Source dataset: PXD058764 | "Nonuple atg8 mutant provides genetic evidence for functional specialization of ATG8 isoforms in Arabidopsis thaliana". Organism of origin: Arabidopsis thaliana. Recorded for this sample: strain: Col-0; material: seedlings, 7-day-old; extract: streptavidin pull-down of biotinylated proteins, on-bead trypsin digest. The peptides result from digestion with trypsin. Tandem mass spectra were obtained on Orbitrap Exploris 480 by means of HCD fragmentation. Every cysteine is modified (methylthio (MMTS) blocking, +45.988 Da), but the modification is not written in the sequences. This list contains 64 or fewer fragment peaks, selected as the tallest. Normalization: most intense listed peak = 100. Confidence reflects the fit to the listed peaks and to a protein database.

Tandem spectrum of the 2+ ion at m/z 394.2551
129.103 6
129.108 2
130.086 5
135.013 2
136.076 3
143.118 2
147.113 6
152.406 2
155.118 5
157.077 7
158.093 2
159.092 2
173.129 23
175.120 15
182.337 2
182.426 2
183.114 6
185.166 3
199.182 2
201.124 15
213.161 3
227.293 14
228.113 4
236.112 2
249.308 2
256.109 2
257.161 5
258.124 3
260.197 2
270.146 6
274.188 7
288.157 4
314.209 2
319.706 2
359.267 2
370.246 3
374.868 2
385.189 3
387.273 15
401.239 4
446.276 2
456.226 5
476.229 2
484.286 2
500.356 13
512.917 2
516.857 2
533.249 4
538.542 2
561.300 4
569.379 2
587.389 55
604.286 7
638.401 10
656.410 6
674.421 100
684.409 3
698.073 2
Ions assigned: y1 175.120, y2 274.188, y3 387.273, y4 500.356, y5 587.389, y6 674.421, b2 201.124, b3 288.157, b4 401.239, y1-NH3 158.093, y2-NH3 257.161, y3-NH3 370.246, y5-H2O 569.379, y6-H2O 656.410, b2-H2O 183.114, b3-H2O 270.146, a2 173.129, int(LV-CO) 185.166, int(LV) 213.161, int(SLL) 314.209
Top hit: ISSLLVR (near certain, 99%)
Modified residues: none
Elemental formula: C35H66N10O10
Cleavages seen: 6 of 6
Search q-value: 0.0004
Neutral mass: 786.496 Da
Order not fixed by the main ion series: none